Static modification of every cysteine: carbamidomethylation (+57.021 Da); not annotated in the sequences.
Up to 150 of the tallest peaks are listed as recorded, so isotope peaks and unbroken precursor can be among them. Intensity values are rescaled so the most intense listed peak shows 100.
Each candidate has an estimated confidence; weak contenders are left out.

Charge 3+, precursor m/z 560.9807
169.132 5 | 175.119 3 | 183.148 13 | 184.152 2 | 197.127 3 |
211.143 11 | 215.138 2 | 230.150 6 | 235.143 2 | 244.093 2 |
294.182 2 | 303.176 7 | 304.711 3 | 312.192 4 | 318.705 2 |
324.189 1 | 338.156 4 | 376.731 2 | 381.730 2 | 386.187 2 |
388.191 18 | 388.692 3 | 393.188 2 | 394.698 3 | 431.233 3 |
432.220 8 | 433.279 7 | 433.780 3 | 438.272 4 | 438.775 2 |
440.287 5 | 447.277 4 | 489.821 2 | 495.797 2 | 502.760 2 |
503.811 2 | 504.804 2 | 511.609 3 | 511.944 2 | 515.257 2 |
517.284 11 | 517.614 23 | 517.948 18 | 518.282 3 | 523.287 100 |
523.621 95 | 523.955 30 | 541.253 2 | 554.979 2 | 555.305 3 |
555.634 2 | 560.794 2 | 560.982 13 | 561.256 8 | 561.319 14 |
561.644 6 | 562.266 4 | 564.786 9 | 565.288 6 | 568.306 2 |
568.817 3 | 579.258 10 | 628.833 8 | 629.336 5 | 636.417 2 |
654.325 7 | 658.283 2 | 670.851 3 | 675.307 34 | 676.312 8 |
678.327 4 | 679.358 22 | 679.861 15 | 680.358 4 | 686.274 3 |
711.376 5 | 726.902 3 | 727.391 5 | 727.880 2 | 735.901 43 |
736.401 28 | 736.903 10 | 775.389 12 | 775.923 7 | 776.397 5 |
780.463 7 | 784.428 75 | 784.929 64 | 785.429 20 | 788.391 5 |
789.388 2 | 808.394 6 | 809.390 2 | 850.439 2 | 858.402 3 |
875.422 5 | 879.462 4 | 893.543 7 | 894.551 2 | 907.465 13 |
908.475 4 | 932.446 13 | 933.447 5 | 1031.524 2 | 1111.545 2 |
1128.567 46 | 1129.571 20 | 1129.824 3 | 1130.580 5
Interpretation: IPLTKPVGSLNEEQR, 0.99
PTMs: none | Calculated mass: 1679.9206 Da | Precursor error: -0.2 ppm | Share of listed intensity explained: 78% | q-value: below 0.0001 | Organism: Ferrimicrobium acidiphilum | Neutral mass: 1679.920 Da
Peaks accounted for:
523.287: y14^3
523.621: y14^3+i
784.428: y14^2
784.929: y14^2+i
1128.567: y10
735.901: y13^2
675.307: y5
523.955: y14^3+2i
736.401: y13^2+i
679.358: y12^2
1129.571: y10+i
785.429: y14^2+2i
679.861: y12^2+i
561.319: parent^3+i
560.982: parent^3
932.446: y8
183.148: a2
211.143: b2
736.903: y13^2+2i
564.786: y10^2
628.833: y11^2
432.220: y3
676.312: y5+i
303.176: y2
893.543: b9
775.923: y14-NH3^2
230.150: int(TK)
565.288: y10^2+i
629.336: y11^2+i
440.287: int(PLTK)
875.422: y7
169.132: int(PV-CO)
788.391: y6
727.391: y13-NH3^2
1130.580: y10+2i
933.447: y8+i
680.358: y12^2+2i
312.192: int(PLT)
447.277: b9^2
338.156: y5^2
438.272: b9-H2O^2
726.902: y13-H2O^2
670.851: y12-NH3^2
197.127: int(PV)
555.305: parent-NH3^3
394.698: y6^2
858.402: y7-NH3
175.119: y1
1111.545: y10-NH3
658.283: y5-NH3
438.775: b9-H2O^2+i
894.551: b9+i
555.634: parent-NH3^3+i
1031.524: y9
554.979: parent-H2O^3
789.388: y6+i
294.182: int(PLT-H2O)
503.811: b10^2
568.306: int(PVGSLN)
215.138: int(LT)
184.152: a2+i
244.093: int(NE)
386.187: y6-NH3^2

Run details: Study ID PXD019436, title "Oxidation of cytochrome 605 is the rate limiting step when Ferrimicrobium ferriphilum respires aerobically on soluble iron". Species sampled: Ferrimicrobium acidiphilum DSM 19497. Recorded for this sample: strain: DSM 19497; material: cells. Digestion protease: trypsin. The instrument in this experiment was Orbitrap Fusion; ions were fragmented by HCD.